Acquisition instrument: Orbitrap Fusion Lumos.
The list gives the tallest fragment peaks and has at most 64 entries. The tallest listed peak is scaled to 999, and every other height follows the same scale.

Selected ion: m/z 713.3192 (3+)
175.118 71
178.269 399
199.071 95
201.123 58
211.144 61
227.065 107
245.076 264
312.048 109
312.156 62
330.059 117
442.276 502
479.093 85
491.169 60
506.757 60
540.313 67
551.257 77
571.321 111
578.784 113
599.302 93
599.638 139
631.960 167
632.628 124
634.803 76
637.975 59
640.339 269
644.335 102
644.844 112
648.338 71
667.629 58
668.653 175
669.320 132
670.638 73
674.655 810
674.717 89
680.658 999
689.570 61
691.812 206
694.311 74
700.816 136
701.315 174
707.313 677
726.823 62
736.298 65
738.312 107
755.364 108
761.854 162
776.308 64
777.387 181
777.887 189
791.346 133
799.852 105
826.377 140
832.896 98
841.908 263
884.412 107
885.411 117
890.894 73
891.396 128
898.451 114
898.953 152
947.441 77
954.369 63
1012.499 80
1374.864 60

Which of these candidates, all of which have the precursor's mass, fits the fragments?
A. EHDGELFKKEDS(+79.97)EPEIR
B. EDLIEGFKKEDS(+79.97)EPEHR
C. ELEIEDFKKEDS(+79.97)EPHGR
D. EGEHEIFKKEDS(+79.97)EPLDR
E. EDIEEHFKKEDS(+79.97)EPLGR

E = EDIEEHFKKEDS(+79.97)EPLGR. Per candidate, the matched b and y ions number 1 for A, 5 for B, 2 for C, 1 for D and 11 for E.

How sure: secure, 99%
What each peak is: y1 (175.118) | y4 (442.276) | y5 (571.321) | y6 (738.312) | y12(2+) (761.854) | y13(2+) (826.377) | y14(2+) (890.894) | y15(2+) (947.441) | y15(3+) (631.960) | b2 (245.076) | b9(2+) (578.784) | b11(2+) (700.816) | y6-H3PO4 (640.339) | y7-H3PO4 (755.364) | y8-H3PO4 (884.412) | y9-H3PO4 (1012.499) | y9-H3PO4(2+) (506.757) | y11-H3PO4(2+) (644.335) | y13-H3PO4(2+) (777.387) | y14-H3PO4(2+) (841.908) | y15-H3PO4(2+) (898.451) | b2-H2O (227.065) | b11-H2O(2+) (691.812) | b13-H3PO4(2+) (799.852) | parent-H3PO4(3+) (680.658) | parent-H2O(3+) (707.313) | PL internal (211.144) | y11-H3PO4(2+)+i (644.844) | b11(2+)+i (701.315) | y13-H3PO4(2+)+i (777.887) | y8-H3PO4+i (885.411) | y14(2+)+i (891.396) | y15-H3PO4(2+)+i (898.953)